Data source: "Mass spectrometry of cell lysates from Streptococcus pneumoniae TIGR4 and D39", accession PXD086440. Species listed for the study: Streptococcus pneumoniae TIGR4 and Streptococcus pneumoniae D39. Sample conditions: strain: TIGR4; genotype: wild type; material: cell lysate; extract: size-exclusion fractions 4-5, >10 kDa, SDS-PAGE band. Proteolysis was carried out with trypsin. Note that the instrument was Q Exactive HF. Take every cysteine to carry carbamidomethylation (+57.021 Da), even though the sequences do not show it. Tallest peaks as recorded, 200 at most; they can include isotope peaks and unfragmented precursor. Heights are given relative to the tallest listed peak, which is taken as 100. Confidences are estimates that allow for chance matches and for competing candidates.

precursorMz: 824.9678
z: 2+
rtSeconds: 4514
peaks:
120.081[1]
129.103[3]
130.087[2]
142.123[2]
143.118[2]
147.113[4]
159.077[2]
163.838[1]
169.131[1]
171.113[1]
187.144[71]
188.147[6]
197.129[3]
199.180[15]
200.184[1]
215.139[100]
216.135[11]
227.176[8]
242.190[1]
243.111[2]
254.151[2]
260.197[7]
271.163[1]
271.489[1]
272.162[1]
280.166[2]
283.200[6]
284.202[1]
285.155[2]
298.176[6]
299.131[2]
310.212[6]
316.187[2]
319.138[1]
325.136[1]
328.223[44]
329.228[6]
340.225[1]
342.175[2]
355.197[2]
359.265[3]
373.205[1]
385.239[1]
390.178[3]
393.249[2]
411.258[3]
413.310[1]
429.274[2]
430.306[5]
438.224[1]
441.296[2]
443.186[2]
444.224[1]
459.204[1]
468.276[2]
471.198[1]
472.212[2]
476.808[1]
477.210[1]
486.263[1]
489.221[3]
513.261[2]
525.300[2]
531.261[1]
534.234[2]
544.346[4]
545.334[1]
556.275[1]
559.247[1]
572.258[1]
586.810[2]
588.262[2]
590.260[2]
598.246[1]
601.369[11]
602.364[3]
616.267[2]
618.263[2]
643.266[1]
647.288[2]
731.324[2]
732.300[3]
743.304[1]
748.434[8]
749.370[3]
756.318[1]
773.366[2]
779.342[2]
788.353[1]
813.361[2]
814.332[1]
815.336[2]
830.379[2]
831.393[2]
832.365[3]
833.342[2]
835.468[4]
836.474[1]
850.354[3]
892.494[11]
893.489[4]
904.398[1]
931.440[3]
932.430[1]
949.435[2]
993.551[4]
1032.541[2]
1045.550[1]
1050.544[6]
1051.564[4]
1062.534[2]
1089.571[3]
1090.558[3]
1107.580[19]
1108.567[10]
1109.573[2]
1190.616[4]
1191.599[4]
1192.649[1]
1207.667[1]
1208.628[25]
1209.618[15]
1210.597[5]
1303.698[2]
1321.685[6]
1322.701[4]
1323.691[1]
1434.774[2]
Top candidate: TLLITGGTGSFGNAVLK (99%)
PTMs: none
Formula: C74H125N19O23
Monoisotopic mass: 1647.9196 Da
Precursor error: +0.9 ppm
Intensity explained: 68%
Bond coverage: 15 of 16
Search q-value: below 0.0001
Order not fixed by the main ion series: T1-L2
Marked peaks:
  215.139 b2
  187.144 a2
  328.223 b3
  1208.628 y13
  1107.580 y12
  199.180 internal-LL-CO
  892.494 y9
  601.369 y6
  227.176 internal-LL
  748.434 y7
  260.197 y2
  310.212 b3-H2O
  329.228 b3 13C
  188.147 a2 13C
  1050.544 y11
  430.306 y4
  993.551 y10
  147.113 y1
  1190.616 y13-H2O
  835.468 y8
  1191.599 y13-NH3
  544.346 y5
  359.265 y3
  1090.558 y12-NH3
  129.103 y1-H2O
  197.129 b2-H2O
  1089.571 y12-H2O
  390.178 internal-FGNA
  143.118 internal-AV-CO
  130.087 y1-NH3
  1303.698 y14-H2O
  159.077 internal-TG
  254.151 internal-ITG-H2O
  243.111 internal-GNA
  285.155 internal-NAV
  1032.541 y11-H2O
  342.175 internal-GNAV
  836.474 y8 13C
  272.162 internal-ITG
  120.081 imm F
  200.184 internal-LL-CO 13C
  171.113 internal-AV
  319.138 internal-FGN